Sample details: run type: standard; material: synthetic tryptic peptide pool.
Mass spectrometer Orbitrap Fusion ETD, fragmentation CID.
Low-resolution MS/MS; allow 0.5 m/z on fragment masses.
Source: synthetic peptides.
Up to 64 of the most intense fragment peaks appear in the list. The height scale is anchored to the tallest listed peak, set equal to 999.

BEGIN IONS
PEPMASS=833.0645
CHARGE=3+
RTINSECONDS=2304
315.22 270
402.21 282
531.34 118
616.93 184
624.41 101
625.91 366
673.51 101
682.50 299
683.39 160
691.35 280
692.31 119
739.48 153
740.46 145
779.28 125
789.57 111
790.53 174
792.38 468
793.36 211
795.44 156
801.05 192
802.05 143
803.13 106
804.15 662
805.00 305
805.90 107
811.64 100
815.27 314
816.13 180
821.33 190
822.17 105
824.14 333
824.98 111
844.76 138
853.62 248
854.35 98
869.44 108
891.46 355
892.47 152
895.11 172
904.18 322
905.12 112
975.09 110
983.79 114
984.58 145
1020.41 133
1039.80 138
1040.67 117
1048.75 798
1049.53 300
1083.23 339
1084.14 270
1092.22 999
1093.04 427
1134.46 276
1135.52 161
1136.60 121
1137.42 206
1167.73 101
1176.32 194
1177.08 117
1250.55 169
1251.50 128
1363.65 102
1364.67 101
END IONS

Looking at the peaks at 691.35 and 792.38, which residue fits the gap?
The spacing comes out at 101.03. That corresponds to threonine (T), residue mass 101.05.

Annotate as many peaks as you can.
315.22 → y3
402.21 → y4
531.34 → y5
616.93 → b11-H2O^2+
624.41 → y11^2+
625.91 → b11^2+
673.51 → b12-H2O^2+
682.50 → b12^2+
691.35 → y6
692.31 → y6 iso1
739.48 → b13^2+
792.38 → y7
793.36 → y7 iso1
804.15 → b14^2+
853.62 → b15^2+
854.35 → b7
891.46 → y8
892.47 → y8 iso1
895.11 → b16-H2O^2+
904.18 → b16^2+
983.79 → y18^2+ or b17^2+
1020.41 → y9 or b9-H2O
1048.75 → b18^2+
1083.23 → b19-H2O^2+
1092.22 → b19^2+
1134.46 → y10
1135.52 → y10 iso1
1137.42 → b10
1176.32 → b21^2+
1250.55 → b11
1251.50 → b11 iso1
1363.65 → b12
1364.67 → b12 iso1

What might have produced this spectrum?
DWTEHANSPVIINEVTC(cam)ESPAK (prob. 99%)

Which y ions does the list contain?
y3, y4, y5, y6, y7, y8, y10 and y11.

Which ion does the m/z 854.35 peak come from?
Peak at m/z 854.35, assigned b7: the first 7 residues (DWTEHAN), charge 1+.

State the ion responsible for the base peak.
The ion observed at m/z 1092.22 is b19^2+. It represents the first 19 residues (DWTEHANSPVIINEVTCES), charge 2+.